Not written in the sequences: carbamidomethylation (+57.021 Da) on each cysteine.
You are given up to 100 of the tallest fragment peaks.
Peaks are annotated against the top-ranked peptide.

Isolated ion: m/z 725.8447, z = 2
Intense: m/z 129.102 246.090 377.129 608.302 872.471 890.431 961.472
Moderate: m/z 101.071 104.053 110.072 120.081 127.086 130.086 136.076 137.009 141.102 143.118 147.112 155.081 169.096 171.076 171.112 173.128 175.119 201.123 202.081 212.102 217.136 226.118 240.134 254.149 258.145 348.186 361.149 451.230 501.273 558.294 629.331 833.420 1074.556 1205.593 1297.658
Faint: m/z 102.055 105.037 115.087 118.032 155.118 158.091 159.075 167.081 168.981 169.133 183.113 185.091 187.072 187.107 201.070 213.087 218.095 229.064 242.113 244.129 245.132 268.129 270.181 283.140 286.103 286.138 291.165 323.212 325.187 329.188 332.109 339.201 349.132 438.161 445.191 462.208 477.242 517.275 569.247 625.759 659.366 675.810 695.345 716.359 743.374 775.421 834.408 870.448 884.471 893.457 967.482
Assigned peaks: 147.112 y1 +K, 291.165 y3 +GS, 348.186 y4 +G, 608.302 y6 +PY, 833.420 y8 +PQ, 890.431 y9 +G, 961.472 y10 +A, 1074.556 y11 +L, 1205.593 y12 +M, 246.090 b2 +MN, 377.129 b3 +M, 129.102 y1-H2O, 130.086 y1-NH3, 229.064 b2-NH3, 218.095 a2, 349.132 a3, 127.086 internal GP-CO, 155.081 internal GP, 202.081 internal GGS, 217.136 internal ML-CO, 226.118 internal PQ, 245.132 internal ML, 283.140 internal GPQ, 339.201 internal LAGP, 101.071 Imm-Q, 104.053 Imm-M, 136.076 Imm-Y
Proposed sequence: MNMLAGPQPYGGSK
Probability: 0.99
Also possible: none close
Calculated monoisotopic mass: 1449.6745 Da; Error: +0.3 ppm; Matched intensity: 55%; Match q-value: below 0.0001; Precursor neutral mass: 1449.675 Da; Order not fixed by the main ion series: M1-N2, P7-Q8, P9-Y10, G12-S13

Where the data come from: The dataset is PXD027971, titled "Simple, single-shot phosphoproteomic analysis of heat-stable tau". Species listed for the study: Macaca mulatta and Rattus norvegicus. Recorded for this sample: material: dorsolateral prefrontal cortex; time: 15.5 years of age; age group: young; extract: heat-stable fraction, total lysate (unenriched). The enzyme used for digestion was trypsin. Mass spectrometer used: Q Exactive.